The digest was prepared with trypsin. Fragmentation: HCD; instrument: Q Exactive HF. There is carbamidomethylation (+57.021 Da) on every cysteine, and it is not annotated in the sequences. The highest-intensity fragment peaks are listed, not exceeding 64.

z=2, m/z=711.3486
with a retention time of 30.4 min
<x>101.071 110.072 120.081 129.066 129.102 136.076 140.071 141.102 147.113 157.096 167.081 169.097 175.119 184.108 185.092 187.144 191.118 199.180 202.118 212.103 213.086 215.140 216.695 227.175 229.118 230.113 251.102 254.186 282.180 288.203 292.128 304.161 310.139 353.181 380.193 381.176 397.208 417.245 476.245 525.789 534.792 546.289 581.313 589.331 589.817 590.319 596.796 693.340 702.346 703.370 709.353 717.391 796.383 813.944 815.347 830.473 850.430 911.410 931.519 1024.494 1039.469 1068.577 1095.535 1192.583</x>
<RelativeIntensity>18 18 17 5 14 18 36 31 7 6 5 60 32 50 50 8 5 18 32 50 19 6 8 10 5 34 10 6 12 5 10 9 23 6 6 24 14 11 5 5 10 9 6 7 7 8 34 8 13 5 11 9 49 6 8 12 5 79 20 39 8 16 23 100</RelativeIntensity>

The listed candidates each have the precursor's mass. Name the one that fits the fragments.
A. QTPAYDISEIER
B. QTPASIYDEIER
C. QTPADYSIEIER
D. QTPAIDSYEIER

Which one? D, QTPAIDSYEIER. Matches among the b and y ions: 9 for A, 9 for B, 9 for C and 12 for D.

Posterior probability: 0.99
Annotated peaks:
ion	m/z
y(10)	1192.583
y(7)	911.410
internal-PA	169.097
b(2)-H2O	212.103
y(6)	796.383
y(8)	1024.494
b(2)	230.113
y(10)(2+)	596.796
y(1)	175.119
a(2)	202.118
internal-PA-CO	141.102
b(4)-NH3	381.176
b(3)-NH3	310.139
y(9)	1095.535
b(2)-NH3	213.086
a(1)	101.071
immonium Y	136.076
internal-PAID	397.208
precursor-H2O(2+)	702.346
internal-PAI	282.180
y(3)	417.245
y(5)	709.353
internal-SY	251.102
y(4)	546.289
y(2)	304.161
b(4)-H2O	380.193
internal-ID	229.118
Probably co-isolated: LLQHTLQLATER (2+), giving b(2) 227.175, y(4) 476.245, y(5) 589.331, y(6) 717.391, y(7) 830.473, y(8) 931.519, y(9) 1068.577